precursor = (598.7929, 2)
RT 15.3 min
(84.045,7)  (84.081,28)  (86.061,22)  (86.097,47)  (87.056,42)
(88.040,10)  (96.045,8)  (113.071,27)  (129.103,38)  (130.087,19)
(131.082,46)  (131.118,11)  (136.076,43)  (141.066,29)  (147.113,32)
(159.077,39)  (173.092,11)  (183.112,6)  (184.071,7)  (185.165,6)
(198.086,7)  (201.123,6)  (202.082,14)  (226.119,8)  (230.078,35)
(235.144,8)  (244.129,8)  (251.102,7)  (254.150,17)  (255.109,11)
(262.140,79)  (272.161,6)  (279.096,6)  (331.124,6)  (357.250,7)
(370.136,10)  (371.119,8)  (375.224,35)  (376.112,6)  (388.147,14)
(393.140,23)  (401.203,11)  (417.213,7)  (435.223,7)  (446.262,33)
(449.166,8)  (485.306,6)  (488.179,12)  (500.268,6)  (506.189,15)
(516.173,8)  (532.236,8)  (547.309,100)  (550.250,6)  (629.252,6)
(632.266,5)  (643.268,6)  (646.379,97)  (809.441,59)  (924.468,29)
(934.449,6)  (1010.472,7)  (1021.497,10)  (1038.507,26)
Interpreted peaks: 147.113 y1 +K, 262.140 y2 +D, 375.224 y3 +I, 446.262 y4 +A, 547.309 y5 +T, 646.379 y6 +V, 809.441 y7 +Y, 924.468 y8 +D, 1038.507 y9 +N, 159.077 b2 +GT, 388.147 b4 +ND, 129.103 y1-H2O, 130.087 y1-NH3, 244.129 y2-H2O, 141.066 b2-H2O, 255.109 b3-H2O, 370.136 b4-H2O, 371.119 b4-NH3, 632.266 b6-H2O, 131.082 a2, 173.092 int. TA, 183.112 int. VT-H2O, 201.123 int. VT, 202.082 int. ND-CO, 230.078 int. ND, 251.102 int. DY-CO, 254.150 int. VTA-H2O, 272.161 int. VTA, 279.096 int. DY, 331.124 int. TND, 393.140 int. NDY, 401.203 int. TAID, 435.223 int. YVTA, 84.081 K-NH3 immonium, 86.097 L/I immonium, 87.056 N immonium, 88.040 D immonium, 136.076 Y immonium
Interpretation: GTNDYVTAIDK, probability 99%
Modifications: none
Formula: C51H81N13O20
Calculated monoisotopic mass: 1195.5721 Da
Intensity explained: 82%
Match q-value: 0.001
Neutral mass: 1195.571 Da
Residues the ladder does not order: G1-T2

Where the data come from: Sample conditions: organism: Anoplocephala perfoliata; material: excretory-secretory products (culture supernatant of adult worms); medium: supplemented DMEM; time: 5 h in vitro maintenance. Enzyme used for proteolysis: trypsin. Acquired on Q Exactive HF.